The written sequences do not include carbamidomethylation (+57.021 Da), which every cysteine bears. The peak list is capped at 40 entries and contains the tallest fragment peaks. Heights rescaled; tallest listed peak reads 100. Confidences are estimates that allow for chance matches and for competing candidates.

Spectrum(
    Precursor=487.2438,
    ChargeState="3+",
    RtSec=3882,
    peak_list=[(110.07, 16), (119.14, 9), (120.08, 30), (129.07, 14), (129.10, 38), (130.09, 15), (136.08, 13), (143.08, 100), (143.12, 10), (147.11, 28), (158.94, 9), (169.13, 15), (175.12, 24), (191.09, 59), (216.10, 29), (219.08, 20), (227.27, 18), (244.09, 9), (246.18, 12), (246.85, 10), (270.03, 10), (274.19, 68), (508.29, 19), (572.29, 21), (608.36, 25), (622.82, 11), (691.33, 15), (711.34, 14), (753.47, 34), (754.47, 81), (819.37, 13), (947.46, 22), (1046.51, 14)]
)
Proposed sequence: TNTPVKEDWN(+0.98)VR
Chance of being right: 98%
Alternatives: n/a
Mods: deamidation on N10
Calculated monoisotopic mass: 1458.7103 Da
Error: -0.5 ppm
Intensity explained: 23%
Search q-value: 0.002
Organism: Homo sapiens
Precursor neutral mass: 1458.710 Da
Stretches of unproven order: T1-N2, P4-V5, E7-N10
Explained peaks:
mz,ion
274.19,y2
216.10,b2
175.12,y1
947.46,y7
572.29,y9^2
819.37,y6
622.82,y10^2

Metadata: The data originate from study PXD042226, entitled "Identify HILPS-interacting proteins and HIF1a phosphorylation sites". The biological source of the sample is Homo sapiens. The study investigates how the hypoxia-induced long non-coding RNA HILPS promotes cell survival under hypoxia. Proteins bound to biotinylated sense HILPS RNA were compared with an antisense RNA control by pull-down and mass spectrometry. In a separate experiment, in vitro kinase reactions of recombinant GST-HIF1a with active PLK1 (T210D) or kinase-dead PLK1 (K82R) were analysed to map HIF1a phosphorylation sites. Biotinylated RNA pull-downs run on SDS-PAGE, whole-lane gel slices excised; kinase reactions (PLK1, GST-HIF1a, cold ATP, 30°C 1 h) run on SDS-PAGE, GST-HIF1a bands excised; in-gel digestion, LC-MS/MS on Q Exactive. Proteins were digested with trypsin. Fragment spectra were generated by HCD and measured on Q Exactive.